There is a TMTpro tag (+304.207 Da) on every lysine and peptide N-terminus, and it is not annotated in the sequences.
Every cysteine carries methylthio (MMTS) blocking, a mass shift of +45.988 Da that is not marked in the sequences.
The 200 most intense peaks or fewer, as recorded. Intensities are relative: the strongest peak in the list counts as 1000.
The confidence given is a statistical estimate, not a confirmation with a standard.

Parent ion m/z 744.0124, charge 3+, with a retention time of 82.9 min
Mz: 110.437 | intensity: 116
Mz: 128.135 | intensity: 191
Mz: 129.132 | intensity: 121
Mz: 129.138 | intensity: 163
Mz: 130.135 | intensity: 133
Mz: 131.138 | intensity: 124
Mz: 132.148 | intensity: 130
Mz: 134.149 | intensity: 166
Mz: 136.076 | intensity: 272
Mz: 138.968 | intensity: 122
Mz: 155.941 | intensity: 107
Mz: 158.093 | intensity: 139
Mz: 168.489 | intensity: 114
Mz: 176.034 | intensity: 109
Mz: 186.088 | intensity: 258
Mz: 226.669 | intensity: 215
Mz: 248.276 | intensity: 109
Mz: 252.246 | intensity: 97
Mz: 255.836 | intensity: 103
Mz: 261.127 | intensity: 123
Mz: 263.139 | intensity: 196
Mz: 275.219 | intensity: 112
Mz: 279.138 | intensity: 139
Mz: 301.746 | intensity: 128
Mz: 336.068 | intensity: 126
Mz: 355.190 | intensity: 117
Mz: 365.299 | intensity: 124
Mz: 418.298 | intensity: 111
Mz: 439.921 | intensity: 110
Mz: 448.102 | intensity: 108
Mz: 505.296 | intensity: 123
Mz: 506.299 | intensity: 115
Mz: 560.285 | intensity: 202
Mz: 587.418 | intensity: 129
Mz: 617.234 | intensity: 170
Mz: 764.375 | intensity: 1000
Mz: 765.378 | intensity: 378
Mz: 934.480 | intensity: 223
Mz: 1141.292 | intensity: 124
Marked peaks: 279.138: y2 +M[Oxidation]L, 505.296: b2 +AE, 764.375: b5 +GSD, 934.480: b7 +VA, 261.127: y2-H2O, 336.068: internal ADC, 128.135: reporter, 129.132: reporter, 129.138: reporter, 130.135: reporter, 131.138: reporter, 132.148: reporter, 134.149: reporter, 765.378: b5 isotope
Plausible peptides:
1. AEGSDVANAVLDGADCIM[Oxidation]L	low, 60%
Neutral mass: 2229.015 Da

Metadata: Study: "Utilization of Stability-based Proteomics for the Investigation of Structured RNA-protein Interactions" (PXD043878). Derived from Homo sapiens. Recorded for this sample: strain: LNCaP; material: nuclear lysate. For digestion, trypsin was used. Fragmentation by HCD; spectra measured on Orbitrap Exploris 480.